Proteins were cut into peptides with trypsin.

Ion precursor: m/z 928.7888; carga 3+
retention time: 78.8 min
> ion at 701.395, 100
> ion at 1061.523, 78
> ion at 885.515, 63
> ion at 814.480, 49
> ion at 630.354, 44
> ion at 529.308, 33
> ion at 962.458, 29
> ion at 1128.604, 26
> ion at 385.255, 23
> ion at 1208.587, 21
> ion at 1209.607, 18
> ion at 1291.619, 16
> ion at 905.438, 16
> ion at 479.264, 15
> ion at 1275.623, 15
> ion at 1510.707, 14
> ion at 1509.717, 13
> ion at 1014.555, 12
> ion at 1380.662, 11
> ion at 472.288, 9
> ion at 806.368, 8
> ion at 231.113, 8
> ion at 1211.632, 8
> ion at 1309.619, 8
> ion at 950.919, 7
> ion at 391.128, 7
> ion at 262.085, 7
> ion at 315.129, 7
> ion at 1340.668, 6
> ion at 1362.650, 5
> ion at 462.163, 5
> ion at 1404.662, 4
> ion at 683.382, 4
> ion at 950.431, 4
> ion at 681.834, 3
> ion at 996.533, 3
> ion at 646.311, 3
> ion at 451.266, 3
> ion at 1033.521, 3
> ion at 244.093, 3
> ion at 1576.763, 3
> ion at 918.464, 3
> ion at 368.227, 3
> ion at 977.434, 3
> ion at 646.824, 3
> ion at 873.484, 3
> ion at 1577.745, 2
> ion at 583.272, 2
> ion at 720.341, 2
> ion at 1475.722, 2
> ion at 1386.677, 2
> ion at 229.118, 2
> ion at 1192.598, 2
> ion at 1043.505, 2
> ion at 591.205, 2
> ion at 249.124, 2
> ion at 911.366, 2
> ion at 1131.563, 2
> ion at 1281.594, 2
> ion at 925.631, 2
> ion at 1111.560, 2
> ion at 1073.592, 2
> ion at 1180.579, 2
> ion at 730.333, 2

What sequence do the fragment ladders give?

Taking the precursor at m/z 928.7888 with its charge of 3+, we get a neutral mass of 2783.345 Da.

y ladder as read from the C-terminus, with water plus a proton (19.018) as the base:
y? 385.255: +366.237 = a stretch of undetermined residues
y? 472.288: +87.033 = S
y? 529.308: +57.020 = G
y? 630.354: +101.046 = T
y? 701.395: +71.041 = A
y? 814.480: +113.085 = L/I
y? 885.515: +71.035 = A
y? 1014.555: +129.040 = E
y? 1128.604: +114.049 = N
y? 1275.623: +147.019 = M(+15.99)
y? 1404.662: +129.039 = E
y? 1576.763: +172.101 = a gap, perhaps A + T
Step from the last y ion to MH+: 1207.59 = a stretch of undetermined residues

b series (read from the N-terminus; start 1.007, a proton):
b2 229.118: +228.111 = a gap, perhaps D + L/I, or E + V, or M + P
b4 479.264: +250.146 = a gap, perhaps H + L/I
b? 806.368: +327.104 = a stretch of undetermined residues
b? 905.438: +99.070 = V
b? 962.458: +57.020 = G
b? 1061.523: +99.065 = V
b? 1208.587: +147.064 = F
b? 1309.619: +101.032 = T
b? 1380.662: +71.043 = A
b? 1509.717: +129.055 = E

Partial sequence: [gap 228.111][gap 250.146][gap 327.104]VGVFTAEM(ox)NEALATGS[gap 366.237]. Mass does not tell L from I, so L stands for either.

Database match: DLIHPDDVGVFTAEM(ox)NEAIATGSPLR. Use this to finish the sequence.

DL accounts for the 228.111 gap (calc. 228.111).
IH accounts for the 250.146 gap (calc. 250.143).
PDD accounts for the 327.104 gap (calc. 327.107).
PLR accounts for the 366.237 gap (calc. 366.238).
Peptide mass: 2783.344 Da (calculated).

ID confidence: 99%
Peak labels:
y3: 385.255
y4: 472.288
y5: 529.308
y6: 630.354
y7: 701.395
y8: 814.480
y9: 885.515
y10: 1014.555
y11: 1128.604
y12: 1275.623
y13: 1404.662
y14: 1475.722
y15: 1576.763
b2: 229.118
b4: 479.264
b7: 806.368
b8: 905.438
b9: 962.458
b10: 1061.523
b11: 1208.587
b12: 1309.619
b13: 1380.662
b14: 1509.717
b17^2: 950.431
y3-NH3: 368.227
y7-H2O: 683.382
y10-H2O: 996.533
y11-NH3: 1111.560
y12-CH4SO: 1211.632
y13-H2O: 1386.677
b10-H2O: 1043.505
b12-H2O: 1291.619
b12-H2O^2: 646.311
b13-H2O: 1362.650
b13-H2O^2: 681.834
b18-NH3^2: 977.434
a4: 451.266
internal-FT-H2O: 231.113
internal-NE: 244.093
internal-FT: 249.124
internal-M(ox)N: 262.085
internal-NEA: 315.129
internal-EM(ox)N: 391.128
internal-AEM(ox)N: 462.163
internal-PDDVGV: 583.272